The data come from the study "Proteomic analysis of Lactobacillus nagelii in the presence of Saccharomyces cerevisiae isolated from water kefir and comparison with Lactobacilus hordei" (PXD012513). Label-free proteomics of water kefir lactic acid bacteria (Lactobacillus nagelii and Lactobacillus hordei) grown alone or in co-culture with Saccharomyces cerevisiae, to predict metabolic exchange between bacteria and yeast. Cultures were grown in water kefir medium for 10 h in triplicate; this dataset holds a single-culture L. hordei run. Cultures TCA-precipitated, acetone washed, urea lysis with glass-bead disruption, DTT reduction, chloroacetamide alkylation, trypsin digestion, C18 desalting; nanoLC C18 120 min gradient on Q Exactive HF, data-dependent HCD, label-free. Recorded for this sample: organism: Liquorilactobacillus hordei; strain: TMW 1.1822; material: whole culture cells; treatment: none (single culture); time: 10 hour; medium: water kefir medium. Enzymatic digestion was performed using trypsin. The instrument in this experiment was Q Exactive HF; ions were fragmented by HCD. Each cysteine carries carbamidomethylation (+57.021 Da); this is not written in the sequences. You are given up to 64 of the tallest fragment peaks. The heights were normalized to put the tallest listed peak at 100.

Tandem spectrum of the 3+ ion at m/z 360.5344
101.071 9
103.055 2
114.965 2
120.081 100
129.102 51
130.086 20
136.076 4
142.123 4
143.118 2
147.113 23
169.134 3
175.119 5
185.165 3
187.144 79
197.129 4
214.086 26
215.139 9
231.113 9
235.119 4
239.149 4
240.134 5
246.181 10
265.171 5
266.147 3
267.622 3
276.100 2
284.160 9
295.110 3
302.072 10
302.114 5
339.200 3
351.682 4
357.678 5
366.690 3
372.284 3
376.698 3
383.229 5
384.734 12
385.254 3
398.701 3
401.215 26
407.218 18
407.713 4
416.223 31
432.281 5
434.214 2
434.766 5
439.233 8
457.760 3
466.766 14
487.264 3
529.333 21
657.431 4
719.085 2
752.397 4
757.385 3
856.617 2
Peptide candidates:
- FM[Oxidation]QKPSVVK | 0.99
Modified residues: oxidation on M2 | Intensity explained: 52% | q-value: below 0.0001 | Species: Liquorilactobacillus hordei
What each peak is: 101.071 Imm-Q; 120.081 Imm-F; 129.102 y1-H2O; 130.086 y1-NH3; 147.113 y1; 231.113 b2-CH4SO; 246.181 y2; 265.171 y5(2+); 266.147 internal PSV-H2O; 267.622 b4-NH3(2+); 284.160 internal PSV; 295.110 b2; 339.200 p-CH4SO(3+); 383.229 internal PSVV; 384.734 y7-NH3(2+); 432.281 y4; 434.766 y8-CH4SO(2+); 457.760 y8-H2O(2+); 466.766 y8(2+); 487.264 b4-CH4SO; 529.333 y5; 657.431 y6